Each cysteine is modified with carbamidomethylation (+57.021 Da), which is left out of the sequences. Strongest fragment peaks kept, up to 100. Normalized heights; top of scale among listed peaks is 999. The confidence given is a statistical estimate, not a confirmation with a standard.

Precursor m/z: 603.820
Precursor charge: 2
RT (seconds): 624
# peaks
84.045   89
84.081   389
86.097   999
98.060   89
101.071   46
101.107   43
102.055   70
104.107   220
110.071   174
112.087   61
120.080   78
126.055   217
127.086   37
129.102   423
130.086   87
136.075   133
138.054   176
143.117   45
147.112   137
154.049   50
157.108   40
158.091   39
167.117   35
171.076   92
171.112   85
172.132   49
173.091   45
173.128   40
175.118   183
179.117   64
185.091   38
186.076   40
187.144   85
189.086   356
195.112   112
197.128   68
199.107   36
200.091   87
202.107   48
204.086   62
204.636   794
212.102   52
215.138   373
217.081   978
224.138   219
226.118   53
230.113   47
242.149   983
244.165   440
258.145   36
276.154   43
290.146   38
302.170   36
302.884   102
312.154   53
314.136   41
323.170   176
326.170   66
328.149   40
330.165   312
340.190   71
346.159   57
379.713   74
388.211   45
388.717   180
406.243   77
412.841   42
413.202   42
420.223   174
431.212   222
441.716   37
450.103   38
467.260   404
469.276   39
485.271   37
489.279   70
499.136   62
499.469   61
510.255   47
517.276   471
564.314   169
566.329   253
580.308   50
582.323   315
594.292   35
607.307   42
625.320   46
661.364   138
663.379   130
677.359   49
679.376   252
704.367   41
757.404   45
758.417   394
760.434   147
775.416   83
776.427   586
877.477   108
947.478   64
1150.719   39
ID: SEITPPPP[+15.9949]QPK
Confidence: 35%
Alternative assignments: SEITPPP[+15.9949]PQPK [25%]; SEITPPPPQP[+15.9949]K [10%]
Positional isomers that this scan does not fully resolve.
Identified fragments, assuming the first:
- imm L/I, 86.097
- b2, 217.081
- y7, 776.427
- y2, 244.165
- y1-H2O, 129.102
- y4-H2O, 467.260
- imm K-NH3, 84.081
- a2, 189.086
- y5, 582.323
- b3, 330.165
- y6, 679.376
- b4, 431.212
- y7²⁺, 388.717
- y1, 147.112
- y8, 877.477
- imm E-H2O, 84.045
- y1-NH3, 130.086
- y6²⁺, 340.190
- imm E, 102.055
- b3-H2O, 312.154
- b5-H2O, 510.255
- b6, 625.320
- imm Q, 101.071
- imm K, 101.107
- b4-H2O, 413.202
- b6-H2O, 607.307
- y4, 485.271
- a3, 302.170

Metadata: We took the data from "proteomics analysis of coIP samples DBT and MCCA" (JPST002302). organism=Mus musculus. Recorded for this sample: treatment: anti-DBT antibody pull-down. The sample was digested using trypsin. Acquisition details: instrument Q Exactive, fragmentation HCD.